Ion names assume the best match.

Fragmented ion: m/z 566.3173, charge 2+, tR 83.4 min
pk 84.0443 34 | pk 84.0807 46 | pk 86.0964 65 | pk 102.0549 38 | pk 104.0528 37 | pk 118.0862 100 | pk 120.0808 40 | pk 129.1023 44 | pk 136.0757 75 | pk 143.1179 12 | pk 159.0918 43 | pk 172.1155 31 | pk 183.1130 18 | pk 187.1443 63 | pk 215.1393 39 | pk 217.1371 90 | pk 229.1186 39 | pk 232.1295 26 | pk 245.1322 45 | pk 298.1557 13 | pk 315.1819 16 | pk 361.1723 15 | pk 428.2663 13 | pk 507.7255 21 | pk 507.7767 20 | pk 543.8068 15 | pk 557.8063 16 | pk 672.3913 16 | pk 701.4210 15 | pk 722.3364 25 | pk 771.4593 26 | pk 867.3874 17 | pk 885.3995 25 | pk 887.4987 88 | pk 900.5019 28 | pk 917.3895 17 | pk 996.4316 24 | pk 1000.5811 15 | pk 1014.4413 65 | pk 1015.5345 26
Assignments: 118.09 = y1+, 232.13 = y2+, 361.17 = y3+, 701.42 = y6+, 887.50 = y7+, 1000.58 = y8+, 245.13 = b2+, 672.39 = b5+, 771.46 = b6+, 900.50 = b7+, 507.78 = b8++, 217.14 = a2+, 557.81 = precursor-NH3++, 229.12 = internal VE, 315.18 = internal WK, 428.27 = internal LWK, 84.04 = imm(E-H2O), 84.08 = imm(K-NH3), 86.10 = imm(L/I), 102.05 = imm(E), 104.05 = imm(M), 159.09 = imm(W)
Peptide: MLWKLVENV (99%)
Formula: C53H86N12O13S | Calculated mass: 1130.6158 Da | Precursor mass error: +3.7 ppm | Order not shown by the fragments: K4-L5
Another precursor seems to contribute: TLFSASDYEV/2 at m/z 566.27, with 215.14 = b2+, 722.34 = b7+, 885.40 = b8+, 917.39 = y8+, 1014.44 = b9+

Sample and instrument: The sample was sourced from Homo sapiens. Digestion protocol: none (no protease). These are HCD spectra acquired on Orbitrap Fusion.